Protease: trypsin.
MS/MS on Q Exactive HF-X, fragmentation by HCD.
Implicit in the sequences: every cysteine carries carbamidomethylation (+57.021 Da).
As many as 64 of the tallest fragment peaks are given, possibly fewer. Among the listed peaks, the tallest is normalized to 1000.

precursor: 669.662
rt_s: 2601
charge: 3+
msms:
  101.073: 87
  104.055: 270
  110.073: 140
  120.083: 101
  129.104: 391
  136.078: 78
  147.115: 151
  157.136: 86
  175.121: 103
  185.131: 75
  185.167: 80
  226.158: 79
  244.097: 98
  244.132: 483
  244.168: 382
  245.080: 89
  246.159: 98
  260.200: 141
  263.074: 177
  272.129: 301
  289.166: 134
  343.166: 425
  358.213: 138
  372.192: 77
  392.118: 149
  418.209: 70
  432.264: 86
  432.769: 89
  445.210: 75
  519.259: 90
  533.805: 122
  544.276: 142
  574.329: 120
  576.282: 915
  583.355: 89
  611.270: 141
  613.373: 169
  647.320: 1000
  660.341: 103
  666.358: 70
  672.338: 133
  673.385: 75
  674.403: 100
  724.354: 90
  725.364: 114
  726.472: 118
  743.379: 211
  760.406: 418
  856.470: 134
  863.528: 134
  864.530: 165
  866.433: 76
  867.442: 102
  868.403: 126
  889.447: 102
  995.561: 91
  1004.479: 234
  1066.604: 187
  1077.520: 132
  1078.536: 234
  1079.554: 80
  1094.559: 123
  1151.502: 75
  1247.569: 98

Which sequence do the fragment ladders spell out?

Precursor (3+) at m/z 669.662: neutral mass 2005.964 Da.

The y series goes from the C-terminus, and its starting value is water plus a proton (19.018):
y1 175.121: +156.103 = R
y2 289.166: +114.045 = N
y3 418.209: +129.043 = E
y4 519.259: +101.050 = T
y5 576.282: +57.023 = G
y6 647.320: +71.038 = A
y7 760.406: +113.086 = L/I
y8 889.447: +129.041 = E
y9 1004.479: +115.032 = D
y10 1151.502: +147.023 = M(+15.99)
Whole peptide (MH+) minus the last y ion: 855.47 = residues left unassigned

Reading the b ions from the N-terminus, with a proton (1.007) as the start:
b 445.210: +444.203 = residues left unassigned
b 544.276: +99.066 = V
b 672.338: +128.062 = Q
b 743.379: +71.041 = A
b 856.470: +113.091 = L/I
b 1247.569: +391.099 = residues left unassigned

Sequence with mass gaps: [444.203 Da]VQALM[Oxidation]DELAGTENR. L is written for L/I.

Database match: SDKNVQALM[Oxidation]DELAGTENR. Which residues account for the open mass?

444.203 Da is SDKN, whose residues add up to 444.197.
Total: 2005.937 Da calculated, 2005.964 Da from the precursor.

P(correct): 0.99
Fragment ions:
175.121	y1
289.166	y2
418.209	y3
519.259	y4
576.282	y5
647.320	y6
760.406	y7
889.447	y8
1004.479	y9
1151.502	y10
445.210	b4
544.276	b5
672.338	b6
743.379	b7
372.192	b7^2
856.470	b8
1247.569	b11
725.364	b7-H2O
392.118	internal-M[Oxidation]DE
101.073	imm Q
104.055	imm M